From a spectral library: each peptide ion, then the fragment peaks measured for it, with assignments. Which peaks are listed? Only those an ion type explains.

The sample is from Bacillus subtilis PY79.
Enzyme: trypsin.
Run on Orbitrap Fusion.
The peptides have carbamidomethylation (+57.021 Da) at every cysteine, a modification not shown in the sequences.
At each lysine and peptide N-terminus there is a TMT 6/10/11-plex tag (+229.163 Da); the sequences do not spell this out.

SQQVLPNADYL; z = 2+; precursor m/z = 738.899
* add_peak(136.076, 409) [Imm-Y]
* add_peak(158.092, 19) [int NA-CO]
* add_peak(186.087, 65) [int NA]
* add_peak(212.103, 241) [int PN]
* add_peak(230.170, 143) [whole tag]
* add_peak(283.140, 136) [int PNA]
* add_peak(295.166, 57) [y2]
* add_peak(301.115, 40) [int NAD]
* add_peak(317.203, 53) [b1]
* add_peak(325.188, 17) [int LPN]
* add_peak(398.168, 320) [int PNAD]
* add_peak(417.266, 28) [a2]
* add_peak(445.262, 166) [b2]
* add_peak(545.326, 166) [a3]
* add_peak(561.232, 31) [int PNADY]
* add_peak(573.320, 887) [b3]
* add_peak(644.394, 297) [a4]
* add_peak(655.364, 18) [b4-NH3]
* add_peak(672.390, 999) [b4]
* add_peak(692.325, 24) [y6]
* add_peak(757.479, 108) [a5]
* add_peak(768.449, 19) [b5-NH3]
* add_peak(785.474, 665) [b5]
* add_peak(996.570, 40) [b7]
* add_peak(1165.608, 22) [b9-NH3]
* add_peak(1182.634, 116) [b9]
Assignment confidence: very high

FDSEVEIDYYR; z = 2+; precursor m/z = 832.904
* add_peak(102.055, 78) [Imm-E]
* add_peak(120.081, 100) [Imm-F]
* add_peak(136.076, 567) [Imm-Y]
* add_peak(175.119, 603) [y1]
* add_peak(217.082, 55) [int SE]
* add_peak(229.119, 96) [int EV]
* add_peak(230.171, 941) [whole tag]
* add_peak(299.140, 214) [int YY-CO]
* add_peak(314.099, 53) [int DSE-H2O]
* add_peak(316.150, 40) [int SEV]
* add_peak(321.156, 240) [y2-NH3]
* add_peak(327.134, 39) [int YY]
* add_peak(332.109, 38) [int DSE]
* add_peak(338.183, 81) [y2]
* add_peak(349.245, 133) [a1]
* add_peak(377.239, 100) [b1]
* add_peak(431.179, 36) [int DSEV]
* add_peak(484.221, 69) [y3-NH3]
* add_peak(492.266, 403) [b2]
* add_peak(501.247, 999) [y3]
* add_peak(579.299, 161) [b3]
* add_peak(616.272, 66) [y4]
* add_peak(680.346, 179) [a4]
* add_peak(708.341, 599) [b4]
* add_peak(729.358, 195) [y5]
* add_peak(779.416, 70) [a5]
* add_peak(807.411, 321) [b5]
* add_peak(858.398, 77) [y6]
* add_peak(908.455, 83) [a6]
* add_peak(936.453, 546) [b6]
* add_peak(957.466, 74) [y7]
* add_peak(1164.562, 256) [b8]
* add_peak(1165.566, 308) [b8 isotope]
* add_peak(1173.543, 234) [y9]
Assignment confidence: very high

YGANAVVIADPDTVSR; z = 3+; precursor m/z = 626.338
* add_peak(136.076, 29) [Imm-Y]
* add_peak(175.119, 48) [y1]
* add_peak(185.165, 51) [int VI-CO]
* add_peak(213.159, 30) [int VI]
* add_peak(230.170, 80) [whole tag]
* add_peak(285.158, 42) [int NAV]
* add_peak(314.134, 43) [int PDT]
* add_peak(413.204, 45) [int PDTV]
* add_peak(450.259, 36) [b2]
* add_peak(462.268, 227) [y4]
* add_peak(521.294, 52) [b3]
* add_peak(635.337, 572) [b4]
* add_peak(657.324, 50) [y6-NH3]
* add_peak(674.348, 999) [y6]
* add_peak(678.378, 182) [a5]
* add_peak(706.374, 840) [b5]
* add_peak(777.446, 53) [a6]
* add_peak(789.375, 131) [y7]
* add_peak(805.442, 657) [b6]
* add_peak(860.413, 182) [y8]
* add_peak(904.511, 304) [b7]
* add_peak(973.498, 148) [y9]
* add_peak(1072.572, 119) [y10]
Assignment confidence: very high

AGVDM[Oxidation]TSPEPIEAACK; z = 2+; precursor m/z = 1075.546
* add_peak(230.171, 999) [whole tag]
* add_peak(273.213, 120) [a1]
* add_peak(301.208, 145) [b1]
* add_peak(340.188, 65) [int EPI]
* add_peak(358.230, 198) [b2]
* add_peak(376.277, 523) [y1]
* add_peak(411.225, 51) [int PIEA]
* add_peak(429.303, 251) [a3]
* add_peak(457.298, 141) [b3]
* add_peak(536.308, 217) [y2]
* add_peak(544.331, 147) [a4]
* add_peak(572.326, 592) [b4]
* add_peak(607.346, 181) [y3]
* add_peak(655.364, 107) [b5-CH4SO]
* add_peak(678.383, 238) [y4]
* add_peak(756.412, 105) [b6-CH4SO]
* add_peak(807.425, 174) [y5]
* add_peak(843.443, 153) [b7-CH4SO]
* add_peak(1017.562, 358) [y7]
* add_peak(1069.538, 144) [b9-CH4SO]
* add_peak(1243.658, 164) [y9]
* add_peak(1330.688, 116) [y10]
Assignment confidence: very high